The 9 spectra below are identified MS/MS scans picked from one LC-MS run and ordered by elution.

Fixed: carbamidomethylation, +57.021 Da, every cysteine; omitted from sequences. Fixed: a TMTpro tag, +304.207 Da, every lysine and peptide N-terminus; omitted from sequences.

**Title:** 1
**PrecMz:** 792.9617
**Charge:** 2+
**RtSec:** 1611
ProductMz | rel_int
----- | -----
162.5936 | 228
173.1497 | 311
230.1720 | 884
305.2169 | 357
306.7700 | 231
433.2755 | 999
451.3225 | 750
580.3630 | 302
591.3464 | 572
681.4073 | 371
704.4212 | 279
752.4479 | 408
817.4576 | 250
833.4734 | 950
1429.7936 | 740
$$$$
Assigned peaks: b1 433.2755; b5 833.4734; y1 451.3225; b3 591.3464; y4 752.4479; y3 681.4073; tag ion 305.2169; y2 580.3630; b4 704.4212
Proposed peptide: QASLEATEK (0.99)

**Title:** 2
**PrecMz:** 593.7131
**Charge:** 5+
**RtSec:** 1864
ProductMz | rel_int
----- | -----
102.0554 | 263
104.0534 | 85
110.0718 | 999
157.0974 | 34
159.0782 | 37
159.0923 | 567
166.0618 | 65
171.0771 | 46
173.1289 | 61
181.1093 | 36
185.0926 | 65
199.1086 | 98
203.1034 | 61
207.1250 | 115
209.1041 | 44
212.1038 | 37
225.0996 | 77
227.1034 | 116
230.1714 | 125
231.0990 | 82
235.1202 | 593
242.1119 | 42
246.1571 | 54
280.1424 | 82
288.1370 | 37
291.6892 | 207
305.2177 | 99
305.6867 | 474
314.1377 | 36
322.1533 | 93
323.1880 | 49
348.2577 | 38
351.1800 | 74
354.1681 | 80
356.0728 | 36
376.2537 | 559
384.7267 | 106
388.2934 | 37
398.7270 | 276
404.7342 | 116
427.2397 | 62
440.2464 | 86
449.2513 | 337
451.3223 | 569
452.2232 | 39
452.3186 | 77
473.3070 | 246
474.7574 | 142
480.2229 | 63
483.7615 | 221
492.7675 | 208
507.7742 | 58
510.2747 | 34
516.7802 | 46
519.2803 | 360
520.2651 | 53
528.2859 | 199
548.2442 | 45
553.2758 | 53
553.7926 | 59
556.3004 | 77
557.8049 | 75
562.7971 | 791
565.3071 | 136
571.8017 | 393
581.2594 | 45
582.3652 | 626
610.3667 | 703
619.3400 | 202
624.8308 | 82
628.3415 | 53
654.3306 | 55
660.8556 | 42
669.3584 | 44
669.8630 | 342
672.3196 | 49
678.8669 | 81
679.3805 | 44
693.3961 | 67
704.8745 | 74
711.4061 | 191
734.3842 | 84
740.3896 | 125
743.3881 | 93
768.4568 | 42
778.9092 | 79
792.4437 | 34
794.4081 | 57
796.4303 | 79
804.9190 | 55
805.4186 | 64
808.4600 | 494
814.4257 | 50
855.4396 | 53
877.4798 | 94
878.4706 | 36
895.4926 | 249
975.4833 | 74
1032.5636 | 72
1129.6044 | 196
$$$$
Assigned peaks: immonium H 110.0718; b8-H2O++ 562.7971; b3 610.3667; y2 582.3652; internal-PH 235.1202; y1 451.3223; immonium W 159.0923; b1 376.2537; y4 808.4600; b3++ 305.6867; b8++ 571.8017; b7-H2O++ 519.2803; b10-H2O++ 669.8630; b5++ 449.2513; b4++ 398.7270; immonium E 102.0554; y5 895.4926; b2 473.3070; b6-H2O++ 483.7615; b6++ 492.7675; y2++ 291.6892; b9-H2O++ 619.3400; b7++ 528.2859; y7 1129.6044; y3 711.4061; y7++ 565.3071; y11++ 740.3896; y4++ 404.7342; internal-PE 227.1034; internal-PH-CO 207.1250; tag ion 305.2177; internal-PE-CO 199.1086; y5-H2O 877.4798; internal-PHS 322.1533; b11++ 743.3881; b5-H2O++ 440.2464; immonium M 104.0534; b11-H2O++ 734.3842; y8-H2O++ 624.8308; internal-TE 231.0990; internal-AAH 280.1424; b10++ 678.8669; b12++ 778.9092; y7-H2O++ 556.3004; internal-HS 225.0996; y10++ 704.8745; internal-AAAH 351.1800; y3-H2O 693.3961; internal-SP 185.0926; b13-H2O++ 805.4186; internal-TE-CO 203.1034; y6-H2O++ 507.7742; y12++ 804.9190; b9++ 628.3415; y13++ 855.4396; b13++ 814.4257; y6++ 516.7802; internal-AH 209.1041; y9++ 669.3584; a1 348.2577; internal-WT 288.1370; internal-SA 159.0782; y5-NH3 878.4706; internal-SPE 314.1377; internal-AH-CO 181.1093; internal-SP-CO 157.0974
Proposed peptide: APHWTSASLTEAAAHPHSPEMK (0.99)

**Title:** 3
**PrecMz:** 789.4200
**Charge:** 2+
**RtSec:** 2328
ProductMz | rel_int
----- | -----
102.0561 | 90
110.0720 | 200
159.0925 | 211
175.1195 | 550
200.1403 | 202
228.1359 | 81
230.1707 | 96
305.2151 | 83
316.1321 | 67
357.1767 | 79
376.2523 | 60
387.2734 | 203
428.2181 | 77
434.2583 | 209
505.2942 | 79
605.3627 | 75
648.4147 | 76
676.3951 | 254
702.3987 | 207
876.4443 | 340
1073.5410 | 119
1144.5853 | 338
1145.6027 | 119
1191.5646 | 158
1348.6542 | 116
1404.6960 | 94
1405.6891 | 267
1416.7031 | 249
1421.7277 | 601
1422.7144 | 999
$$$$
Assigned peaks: y1 175.1195; b7 876.4443; y11 1144.5853; immonium W 159.0925; b1 434.2583; y5 702.3987; y3 387.2734; b9 1191.5646; y10 1073.5410; immonium E 102.0561; tag ion 305.2151; b2 505.2942
Proposed peptide: EAGGGAEWELVR (0.90)

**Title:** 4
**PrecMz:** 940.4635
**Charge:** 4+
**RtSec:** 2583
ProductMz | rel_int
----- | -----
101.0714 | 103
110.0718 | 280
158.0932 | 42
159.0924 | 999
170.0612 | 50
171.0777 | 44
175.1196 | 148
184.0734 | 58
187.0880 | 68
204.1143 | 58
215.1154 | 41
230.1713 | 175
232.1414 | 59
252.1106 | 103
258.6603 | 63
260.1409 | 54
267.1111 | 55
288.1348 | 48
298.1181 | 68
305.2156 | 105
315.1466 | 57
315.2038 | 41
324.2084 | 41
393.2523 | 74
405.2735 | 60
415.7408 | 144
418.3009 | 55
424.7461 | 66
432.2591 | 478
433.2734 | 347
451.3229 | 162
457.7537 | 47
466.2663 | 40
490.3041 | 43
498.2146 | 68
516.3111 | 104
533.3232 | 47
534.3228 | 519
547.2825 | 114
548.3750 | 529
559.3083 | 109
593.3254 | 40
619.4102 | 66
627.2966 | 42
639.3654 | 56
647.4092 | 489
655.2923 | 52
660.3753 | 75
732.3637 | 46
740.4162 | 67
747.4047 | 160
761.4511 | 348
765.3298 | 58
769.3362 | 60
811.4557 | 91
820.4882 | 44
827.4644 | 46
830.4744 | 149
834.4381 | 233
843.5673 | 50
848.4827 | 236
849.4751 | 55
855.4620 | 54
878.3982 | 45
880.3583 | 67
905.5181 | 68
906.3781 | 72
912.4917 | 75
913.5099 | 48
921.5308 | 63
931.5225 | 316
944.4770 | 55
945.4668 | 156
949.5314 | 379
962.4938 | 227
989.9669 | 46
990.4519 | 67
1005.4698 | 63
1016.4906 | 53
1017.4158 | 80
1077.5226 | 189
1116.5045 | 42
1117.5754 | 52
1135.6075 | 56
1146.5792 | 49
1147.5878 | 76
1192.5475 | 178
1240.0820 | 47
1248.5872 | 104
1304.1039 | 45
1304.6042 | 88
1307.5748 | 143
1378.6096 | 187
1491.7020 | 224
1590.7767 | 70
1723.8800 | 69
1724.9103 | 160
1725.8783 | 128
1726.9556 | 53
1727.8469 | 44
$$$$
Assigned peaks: immonium W 159.0924; b2 534.3228; b3 647.4092; y4 432.2591; b6 949.5314; b4 761.4511; b1 433.2734; b6-H2O 931.5225; immonium H 110.0718; b5 848.4827; y8 834.4381; y9 962.4938; y14 1491.7020; y10 1077.5226; y13 1378.6096; y11 1192.5475; y7 747.4047; y9-NH3 945.4668; b5-H2O 830.4744; y1 175.1196; y12 1307.5748; y5 547.2825; tag ion 305.2156; y23++ 1248.5872; b2-H2O 516.3111; immonium Q 101.0714; internal-HN 252.1106; y24-NH3++ isotope 1304.6042; y6 660.3753; y15 1590.7767; a3 619.4102; a6 921.5308; a1 405.2735; y2 232.1414; internal-WQ 315.1466; b7 1135.6075; y9-H2O 944.4770; internal-TW-CO 260.1409; b15++ 1016.4906; internal-TW 288.1348; y23-NH3++ 1240.0820; y18++ 989.9669; y24-NH3++ 1304.1039; y16 1727.8469; a5 820.4882; y1-NH3 158.0932; y2-NH3 215.1154
Proposed peptide: QTLNSTWQGTDLMHNHVLADDDQSSLDSLGR (0.99)

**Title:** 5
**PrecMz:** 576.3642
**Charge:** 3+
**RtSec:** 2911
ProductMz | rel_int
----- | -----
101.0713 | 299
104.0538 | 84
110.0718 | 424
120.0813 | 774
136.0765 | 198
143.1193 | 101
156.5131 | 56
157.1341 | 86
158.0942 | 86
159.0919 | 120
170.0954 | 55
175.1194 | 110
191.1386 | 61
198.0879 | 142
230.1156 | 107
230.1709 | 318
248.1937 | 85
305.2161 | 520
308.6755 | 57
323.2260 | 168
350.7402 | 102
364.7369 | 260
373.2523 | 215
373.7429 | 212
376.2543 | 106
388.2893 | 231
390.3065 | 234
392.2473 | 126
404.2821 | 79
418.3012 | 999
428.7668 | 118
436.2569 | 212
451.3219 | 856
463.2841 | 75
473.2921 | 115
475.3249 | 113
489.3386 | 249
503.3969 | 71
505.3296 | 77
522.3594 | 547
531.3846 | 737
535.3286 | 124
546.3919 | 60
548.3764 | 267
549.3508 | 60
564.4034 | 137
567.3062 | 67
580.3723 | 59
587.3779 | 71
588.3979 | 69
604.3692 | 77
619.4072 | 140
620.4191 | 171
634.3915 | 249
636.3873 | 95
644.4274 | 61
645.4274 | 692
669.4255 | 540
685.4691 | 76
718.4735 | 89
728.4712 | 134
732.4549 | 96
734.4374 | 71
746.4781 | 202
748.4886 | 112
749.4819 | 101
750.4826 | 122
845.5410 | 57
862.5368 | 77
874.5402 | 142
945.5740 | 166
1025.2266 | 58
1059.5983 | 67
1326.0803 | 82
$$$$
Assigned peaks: b1 418.3012; y1 451.3219; immonium F 120.0813; b2 531.3846; b3 645.4274; y2 522.3594; y3 669.4255; tag ion 305.2161; immonium Q 101.0713; a1 390.3065; b4 746.4781; b6 945.5740; b5 874.5402; b4-H2O 728.4712; internal-TQ 230.1156; y2-NH3 505.3296
Proposed peptide: LINTQAIFAK (0.99)

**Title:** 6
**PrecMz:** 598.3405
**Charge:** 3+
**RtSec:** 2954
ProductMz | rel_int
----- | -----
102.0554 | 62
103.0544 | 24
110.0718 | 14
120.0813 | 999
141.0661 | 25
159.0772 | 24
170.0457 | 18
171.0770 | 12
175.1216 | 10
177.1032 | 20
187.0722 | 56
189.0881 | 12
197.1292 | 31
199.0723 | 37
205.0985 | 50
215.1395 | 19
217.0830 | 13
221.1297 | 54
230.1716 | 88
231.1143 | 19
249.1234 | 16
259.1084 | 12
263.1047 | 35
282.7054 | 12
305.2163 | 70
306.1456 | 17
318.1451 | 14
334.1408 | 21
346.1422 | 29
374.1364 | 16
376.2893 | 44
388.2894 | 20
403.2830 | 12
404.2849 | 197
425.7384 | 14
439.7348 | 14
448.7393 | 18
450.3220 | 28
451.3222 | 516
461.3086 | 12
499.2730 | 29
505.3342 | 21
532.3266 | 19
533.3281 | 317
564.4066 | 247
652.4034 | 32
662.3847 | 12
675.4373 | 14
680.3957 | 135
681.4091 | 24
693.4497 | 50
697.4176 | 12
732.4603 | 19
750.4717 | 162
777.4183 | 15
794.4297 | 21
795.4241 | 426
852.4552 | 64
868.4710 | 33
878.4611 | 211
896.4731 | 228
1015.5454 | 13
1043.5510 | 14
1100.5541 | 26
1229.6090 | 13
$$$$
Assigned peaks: immonium F 120.0813; y1 451.3222; b4 795.4241; b2 533.3281; y2 564.4066; b5 896.4731; b5-H2O 878.4611; b1 404.2849; y4 750.4717; b3 680.3957; tag ion 305.2163; immonium E 102.0554; internal-GE 187.0722; internal-TF-CO 221.1297; internal-FG 205.0985; y3 693.4497; a1 376.2893; internal-DT-H2O 199.0723; internal-FD 263.1047; a3 652.4034; b7 1100.5541; internal-GE-CO 159.0772; internal-FGE 334.1408; a2 505.3342; internal-FG-CO 177.1032; y4-H2O 732.4603; internal-TF-H2O 231.1143; internal-TFG 306.1456; internal-TF 249.1234; b4-H2O 777.4183; y3-H2O 675.4373; b6 1043.5510; b8 1229.6090; internal-DT 217.0830; a6 1015.5454; y2++ 282.7054; b3-H2O 662.3847; internal-DT-CO 189.0881
Proposed peptide: VEFDTFGELK (0.99)

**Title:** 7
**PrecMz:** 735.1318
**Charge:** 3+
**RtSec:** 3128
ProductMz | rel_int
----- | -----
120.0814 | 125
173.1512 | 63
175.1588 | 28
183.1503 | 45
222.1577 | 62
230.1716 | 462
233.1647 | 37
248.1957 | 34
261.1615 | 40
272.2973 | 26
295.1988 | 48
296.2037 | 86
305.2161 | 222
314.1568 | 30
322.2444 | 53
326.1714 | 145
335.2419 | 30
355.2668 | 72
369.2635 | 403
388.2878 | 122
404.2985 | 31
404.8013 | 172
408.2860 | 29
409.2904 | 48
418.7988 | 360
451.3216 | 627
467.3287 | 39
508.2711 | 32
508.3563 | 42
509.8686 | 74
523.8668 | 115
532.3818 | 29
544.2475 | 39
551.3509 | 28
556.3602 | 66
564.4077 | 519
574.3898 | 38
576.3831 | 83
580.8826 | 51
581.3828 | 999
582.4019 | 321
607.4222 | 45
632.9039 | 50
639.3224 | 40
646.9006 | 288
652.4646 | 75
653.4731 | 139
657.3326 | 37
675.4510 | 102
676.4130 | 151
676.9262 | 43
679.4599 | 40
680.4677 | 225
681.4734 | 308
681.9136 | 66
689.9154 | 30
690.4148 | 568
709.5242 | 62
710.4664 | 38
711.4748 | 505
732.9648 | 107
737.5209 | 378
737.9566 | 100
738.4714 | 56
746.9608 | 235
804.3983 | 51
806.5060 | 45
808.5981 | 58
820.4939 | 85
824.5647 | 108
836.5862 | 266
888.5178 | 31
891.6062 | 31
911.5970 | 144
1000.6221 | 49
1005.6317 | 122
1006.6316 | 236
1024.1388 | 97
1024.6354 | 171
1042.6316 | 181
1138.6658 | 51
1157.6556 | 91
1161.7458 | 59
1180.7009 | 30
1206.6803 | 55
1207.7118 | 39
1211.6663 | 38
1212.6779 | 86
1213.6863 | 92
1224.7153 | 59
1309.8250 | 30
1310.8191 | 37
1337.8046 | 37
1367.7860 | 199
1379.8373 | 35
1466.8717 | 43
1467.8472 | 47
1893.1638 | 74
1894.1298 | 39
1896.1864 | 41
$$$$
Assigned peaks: b5++ 581.3828; y1 451.3216; b7++ 690.4148; y2 564.4077; y3 711.4748; b1++ 369.2635; b1 737.5209; b2++ 418.7988; b6++ 646.9006; b2 836.5862; b8++ 746.9608; tag ion 305.2161; y9 1367.7860; y6 1042.6316; y6-H2O 1024.6354; internal-PLD 326.1714; y5 911.5970; immonium F 120.0814; b4++ 523.8668; y4 824.5647; b8-H2O++ 737.9566; y7 1157.6556; b9++ 820.4939; b7-NH3++ 681.9136; a1 709.5242; b5 1161.7458; a2 808.5981; y10 1466.8717; internal-LF 261.1615; internal-PLDMS 544.2475; b3++ 467.3287; internal-LF-CO 233.1647; internal-PLDMSL 657.3326; b7 1379.8373
Proposed peptide: KVPLDMSLFLK (0.99)

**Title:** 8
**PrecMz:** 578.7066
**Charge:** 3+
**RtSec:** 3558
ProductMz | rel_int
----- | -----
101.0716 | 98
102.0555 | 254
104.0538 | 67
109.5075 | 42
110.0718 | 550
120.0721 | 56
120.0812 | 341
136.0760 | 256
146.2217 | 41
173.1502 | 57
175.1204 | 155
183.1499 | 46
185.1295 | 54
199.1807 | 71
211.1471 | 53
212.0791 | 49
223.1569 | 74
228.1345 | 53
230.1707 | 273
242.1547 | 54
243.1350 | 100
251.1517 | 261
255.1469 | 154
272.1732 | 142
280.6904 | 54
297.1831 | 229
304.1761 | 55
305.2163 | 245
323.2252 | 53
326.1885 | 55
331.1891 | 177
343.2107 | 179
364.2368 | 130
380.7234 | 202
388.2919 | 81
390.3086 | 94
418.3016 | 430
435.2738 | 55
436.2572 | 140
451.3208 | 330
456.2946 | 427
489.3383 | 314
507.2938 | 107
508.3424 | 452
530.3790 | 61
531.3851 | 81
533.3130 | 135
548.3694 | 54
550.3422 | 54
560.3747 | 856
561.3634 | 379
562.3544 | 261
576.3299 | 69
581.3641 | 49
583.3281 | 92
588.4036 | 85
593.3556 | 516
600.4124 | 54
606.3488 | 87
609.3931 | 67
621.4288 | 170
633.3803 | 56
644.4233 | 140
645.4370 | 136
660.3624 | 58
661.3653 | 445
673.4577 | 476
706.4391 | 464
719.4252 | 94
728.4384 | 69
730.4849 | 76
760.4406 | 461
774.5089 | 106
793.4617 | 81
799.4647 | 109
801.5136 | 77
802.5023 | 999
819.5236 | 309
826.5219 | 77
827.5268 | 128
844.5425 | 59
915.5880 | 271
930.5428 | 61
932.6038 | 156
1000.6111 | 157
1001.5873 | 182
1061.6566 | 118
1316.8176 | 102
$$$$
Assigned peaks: b5 802.5023; b3 560.3747; immonium H 110.0718; y5 593.3556; b4 673.4577; y6 706.4391; b1 418.3016; y4 456.2946; b2 489.3383; y7 819.5236; b6 915.5880; internal-LH 251.1517; immonium E 102.0555; tag ion 305.2163; y5++ 297.1831; y3 343.2107; y8 932.6038; y1 175.1204; y2-NH3 255.1469; y2 272.1732; internal-ILH 364.2368; y9 1061.6566; a5 774.5089; y12 1316.8176; internal-LE 243.1350; a1 390.3086; internal-LH-CO 223.1569; y5-NH3 576.3299; internal-LHLA 435.2738; y3-NH3 326.1885; internal-AL 185.1295
Proposed peptide: LAALELILHLAPR (0.99)

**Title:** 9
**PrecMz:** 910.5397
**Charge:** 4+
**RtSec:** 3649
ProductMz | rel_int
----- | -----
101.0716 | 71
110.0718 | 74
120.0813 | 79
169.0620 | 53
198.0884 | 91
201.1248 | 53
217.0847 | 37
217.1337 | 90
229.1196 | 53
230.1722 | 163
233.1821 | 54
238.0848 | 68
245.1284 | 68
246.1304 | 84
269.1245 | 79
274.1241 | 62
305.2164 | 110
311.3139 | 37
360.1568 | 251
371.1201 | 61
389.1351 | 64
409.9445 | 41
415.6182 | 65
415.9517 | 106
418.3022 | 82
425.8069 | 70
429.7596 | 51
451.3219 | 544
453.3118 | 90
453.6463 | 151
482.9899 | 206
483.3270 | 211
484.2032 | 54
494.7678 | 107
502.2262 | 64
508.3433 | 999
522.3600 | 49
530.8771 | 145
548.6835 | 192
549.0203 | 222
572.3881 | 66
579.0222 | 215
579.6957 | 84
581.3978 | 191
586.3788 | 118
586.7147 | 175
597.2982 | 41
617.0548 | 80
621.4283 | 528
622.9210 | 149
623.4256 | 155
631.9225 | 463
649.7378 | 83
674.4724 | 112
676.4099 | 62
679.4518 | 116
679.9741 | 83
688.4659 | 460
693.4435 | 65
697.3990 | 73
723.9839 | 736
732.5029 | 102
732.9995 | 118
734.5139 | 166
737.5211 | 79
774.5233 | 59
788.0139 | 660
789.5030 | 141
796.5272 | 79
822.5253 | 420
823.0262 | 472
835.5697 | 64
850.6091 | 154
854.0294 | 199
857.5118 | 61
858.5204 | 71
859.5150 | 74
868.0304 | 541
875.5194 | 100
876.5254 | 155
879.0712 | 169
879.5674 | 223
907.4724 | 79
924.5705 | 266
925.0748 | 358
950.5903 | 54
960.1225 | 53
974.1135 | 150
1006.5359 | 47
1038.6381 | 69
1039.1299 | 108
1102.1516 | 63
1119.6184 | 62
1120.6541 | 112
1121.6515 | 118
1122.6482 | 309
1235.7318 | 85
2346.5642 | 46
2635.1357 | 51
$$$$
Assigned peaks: y2 508.3433; b8++ 723.9839; b9++ 788.0139; y1 451.3219; b10++ 868.0304; y3 621.4283; b6++ 631.9225; b7++ 688.4659; b11++ isotope 925.0748; y8 1122.6482; b11++ 924.5705; b5++ 581.3978; y4 734.5139; b6-H2O++ isotope 623.4256; b2 850.6091; b12++ 974.1135; b6-H2O++ 622.9210; b4++ 530.8771; b7-H2O++ 679.4518; tag ion 305.2164; y9 1235.7318; internal-CL-CO 246.1304; b1 737.5211; b10-NH3++ 859.5150; immonium Q 101.0716; b2++ 425.8069; b13++ 1038.6381; b5-H2O++ 572.3881; y5 835.5697; internal-GDDT 389.1351; b15-NH3++ 1102.1516; internal-CL 274.1241; y6 950.5903; internal-VE-CO 201.1248; internal-VE 229.1196; b4-NH3++ 522.3600; internal-DT 217.0847
Proposed peptide: KLPLTTLAQCLVEGSAILGDDTLLGK (0.99)

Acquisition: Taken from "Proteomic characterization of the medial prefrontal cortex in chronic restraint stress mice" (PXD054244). Taxonomy: Mus musculus. Digestion was done with trypsin. Recorded on Orbitrap Fusion Lumos.